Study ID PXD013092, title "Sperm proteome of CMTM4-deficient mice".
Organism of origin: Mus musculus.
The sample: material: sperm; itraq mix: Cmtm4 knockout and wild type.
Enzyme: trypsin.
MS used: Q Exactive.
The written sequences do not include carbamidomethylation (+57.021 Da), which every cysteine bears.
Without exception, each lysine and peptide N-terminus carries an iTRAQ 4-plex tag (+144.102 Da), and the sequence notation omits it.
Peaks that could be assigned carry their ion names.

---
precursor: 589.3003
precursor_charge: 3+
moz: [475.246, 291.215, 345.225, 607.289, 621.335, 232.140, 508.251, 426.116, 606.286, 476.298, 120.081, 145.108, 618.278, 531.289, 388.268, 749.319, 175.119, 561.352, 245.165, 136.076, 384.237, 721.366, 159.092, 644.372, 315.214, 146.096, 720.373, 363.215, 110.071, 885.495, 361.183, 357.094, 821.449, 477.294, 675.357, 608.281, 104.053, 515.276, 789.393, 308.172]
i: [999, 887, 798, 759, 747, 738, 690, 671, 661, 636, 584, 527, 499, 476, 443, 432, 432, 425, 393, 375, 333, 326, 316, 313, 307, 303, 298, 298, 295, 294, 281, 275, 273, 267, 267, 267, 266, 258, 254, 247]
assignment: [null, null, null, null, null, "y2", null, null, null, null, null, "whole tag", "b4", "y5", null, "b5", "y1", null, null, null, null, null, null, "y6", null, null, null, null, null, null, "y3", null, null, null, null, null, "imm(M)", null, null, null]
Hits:
1. NACQMLM[Oxidation]ILGLEGR, confident
Modified residues: oxidation on M7 | Formula: C70[13C]3H128N21[15N]O22S3 | Monoisotopic mass: 1764.8807 Da | Mass error: -0.9 ppm | Matched intensity: 22% | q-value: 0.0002 | Precursor neutral mass: 1764.879 Da